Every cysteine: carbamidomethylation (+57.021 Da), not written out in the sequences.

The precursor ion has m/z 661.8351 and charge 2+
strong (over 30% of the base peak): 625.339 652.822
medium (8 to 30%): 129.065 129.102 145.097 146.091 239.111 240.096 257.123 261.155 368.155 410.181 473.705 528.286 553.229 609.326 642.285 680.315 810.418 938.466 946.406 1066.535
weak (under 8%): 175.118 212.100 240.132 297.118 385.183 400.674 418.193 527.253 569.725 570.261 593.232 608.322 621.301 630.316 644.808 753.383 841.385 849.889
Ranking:
1) QQQQGQPPGQAR (0.90)
PTMs: none; Elemental formula: C53H87N21O19; Theoretical neutral mass: 1321.6487 Da; Precursor error: +5.2 ppm; Bond coverage: 7 of 11; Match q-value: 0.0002
Assigned peaks: 175.118 [y1], 239.111 [b2-H2O], 240.096 [b2-NH3], 257.123 [b2], 368.155 [b3-NH3], 385.183 [b3], 528.286 [y5], 553.229 [b5-NH3], 570.261 [b5], 625.339 [y6], 652.822 [precursor-H2O(2+)], 810.418 [y8], 1066.535 [y10]

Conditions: The origin of the sample is Caenorhabditis elegans. Conditions of this sample: material: embryos; treatment: heat stress (26 °C); extract: GFP-Trap immunoprecipitation. The digestion used trypsin. Instrument used: Orbitrap Exploris 480. Fragmentation used: HCD.